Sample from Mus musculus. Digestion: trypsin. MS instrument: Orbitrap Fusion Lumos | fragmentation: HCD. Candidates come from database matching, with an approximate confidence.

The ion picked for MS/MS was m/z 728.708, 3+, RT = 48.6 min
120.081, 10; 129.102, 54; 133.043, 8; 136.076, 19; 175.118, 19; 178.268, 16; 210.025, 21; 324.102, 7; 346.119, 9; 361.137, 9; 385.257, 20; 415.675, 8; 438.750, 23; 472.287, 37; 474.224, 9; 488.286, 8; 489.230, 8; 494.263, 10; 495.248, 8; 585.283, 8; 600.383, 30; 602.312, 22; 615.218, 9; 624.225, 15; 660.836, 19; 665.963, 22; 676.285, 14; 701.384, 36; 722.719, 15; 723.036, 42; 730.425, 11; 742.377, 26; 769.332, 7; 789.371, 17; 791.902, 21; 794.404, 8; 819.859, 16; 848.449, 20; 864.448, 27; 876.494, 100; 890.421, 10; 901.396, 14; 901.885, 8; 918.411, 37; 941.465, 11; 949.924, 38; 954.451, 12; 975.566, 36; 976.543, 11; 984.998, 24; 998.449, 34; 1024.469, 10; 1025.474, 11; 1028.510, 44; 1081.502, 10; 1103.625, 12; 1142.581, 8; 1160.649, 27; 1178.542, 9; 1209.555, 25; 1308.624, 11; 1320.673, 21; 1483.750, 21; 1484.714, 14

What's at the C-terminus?
Arginine (R).

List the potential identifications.
KSSGEIVYC[Carbamidomethyl]GQVFEKSPLR 0.99

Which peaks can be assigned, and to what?
Imm-F	120.08
Imm-C(cam)	133.04
Imm-Y	136.08
y(1)	175.12
internal YC[Carbamidomethyl]	324.10
internal C[Carbamidomethyl]GQ	346.12
internal SSGE	361.14
y(3)	385.26
y(7)++	438.75
y(4)	472.29
y(8)++	488.29
b(5)	489.23
b(6)-NH3	585.28
y(5)	600.38
b(6)	602.31
y(11)++	660.84
b(7)	701.38
parent-NH3+++	723.04
y(12)++	742.38
y(13)++	791.90
y(14)++	848.45
b(8)	864.45
y(7)	876.49
y(16)++	941.47
y(8)	975.57
y(17)++	985.00
b(9)	1024.47
b(9) M+1	1025.47
y(18)++	1028.51
b(10)	1081.50
y(9)	1103.63
y(10)	1160.65
b(11)	1209.56
b(12)	1308.62
y(11)	1320.67
y(12)	1483.75

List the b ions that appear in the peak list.
b5, b6, b7, b8, b9, b10, b11 and b12.

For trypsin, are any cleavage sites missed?
2: after K1 and K15.

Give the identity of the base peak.
For m/z 876.494, the assignment is y(7): the last 7 residues (FEKSPLR), charge 1+.